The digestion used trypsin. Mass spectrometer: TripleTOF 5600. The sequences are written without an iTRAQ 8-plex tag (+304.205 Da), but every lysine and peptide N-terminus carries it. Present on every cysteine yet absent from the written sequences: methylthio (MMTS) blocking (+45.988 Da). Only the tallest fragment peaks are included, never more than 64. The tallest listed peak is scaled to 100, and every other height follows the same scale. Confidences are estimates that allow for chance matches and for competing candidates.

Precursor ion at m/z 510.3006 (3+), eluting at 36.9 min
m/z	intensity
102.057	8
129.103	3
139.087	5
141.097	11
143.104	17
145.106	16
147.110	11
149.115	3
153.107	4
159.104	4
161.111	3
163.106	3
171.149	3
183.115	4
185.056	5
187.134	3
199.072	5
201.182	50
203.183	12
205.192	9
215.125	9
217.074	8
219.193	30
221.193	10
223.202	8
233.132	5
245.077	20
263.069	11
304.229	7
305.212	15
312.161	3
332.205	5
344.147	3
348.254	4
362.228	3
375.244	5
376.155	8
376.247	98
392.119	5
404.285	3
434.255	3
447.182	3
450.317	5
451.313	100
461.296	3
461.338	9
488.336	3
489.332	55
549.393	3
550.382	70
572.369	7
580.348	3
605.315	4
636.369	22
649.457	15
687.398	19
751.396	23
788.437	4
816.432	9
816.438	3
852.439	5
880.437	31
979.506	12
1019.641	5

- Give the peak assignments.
  245.077: int(DE) | 263.069: int(M(+15.99)D) | 305.212: whole tag | 344.147: int(DEV) | 348.254: a1 | 376.155: int(LM(+15.99)D) | 376.247: b1 | 451.313: y1 | 461.338: a2 | 489.332: b2 | 550.382: y2 | 572.369: b3-CH4SO | 636.369: b3 | 649.457: y3 | 687.398: b4-CH4SO | 751.396: b4 | 816.438: b5-CH4SO | 852.439: a5 | 880.437: b5 | 979.506: b6

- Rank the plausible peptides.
  ALM(+15.99)DEVVK
Assignment confidence: 99%